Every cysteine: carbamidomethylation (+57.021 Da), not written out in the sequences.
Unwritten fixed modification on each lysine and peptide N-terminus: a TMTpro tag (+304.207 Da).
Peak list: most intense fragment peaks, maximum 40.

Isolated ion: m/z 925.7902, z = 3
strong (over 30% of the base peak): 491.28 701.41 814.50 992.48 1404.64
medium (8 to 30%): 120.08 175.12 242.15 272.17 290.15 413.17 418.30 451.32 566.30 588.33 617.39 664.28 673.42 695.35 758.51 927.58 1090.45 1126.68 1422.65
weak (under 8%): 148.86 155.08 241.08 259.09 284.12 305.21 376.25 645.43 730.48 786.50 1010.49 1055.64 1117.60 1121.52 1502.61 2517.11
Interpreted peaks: y1 +R = 175.12; y2 +P = 272.17; y5 +PQS[+79.9663] = 664.28; y9 = 1090.45; y13 = 1502.61; b1 +A = 376.25; b2 +D = 491.28; b3 +P = 588.33; b4 +L = 701.41; b5 +I = 814.50; b6 +L = 927.58; b7 +Q = 1055.64; b8 +A = 1126.68; y5-H3PO4 = 566.30; y6-H3PO4 = 695.35; y9-H3PO4 = 992.48; y10-H3PO4 = 1121.52; y13-H3PO4 = 1404.64; a4 = 673.42; a5 = 786.50; int(PG) = 155.08; int(EE-H2O) = 241.08; int(LQ) = 242.15; int(EE) = 259.09; int(PGE) = 284.12; int(PGEE) = 413.17; F immonium = 120.08; whole tag = 305.21
Proposed peptide: ADPLILQAFPGEEPAEEPQS[+79.9663]PR
How sure: 99%
Mods: phosphorylation on S20
Share of listed intensity explained: 86%
Backbone bonds with an ion: 13 of 21
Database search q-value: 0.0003
Taxon: Mus musculus
Order not shown by the fragments: P10-E13, P14-E17, P18-S20

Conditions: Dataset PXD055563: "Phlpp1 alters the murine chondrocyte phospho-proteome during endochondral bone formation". Sample from Mus musculus. The protein sample was treated with trypsin for digestion. The data come from Orbitrap Fusion Lumos.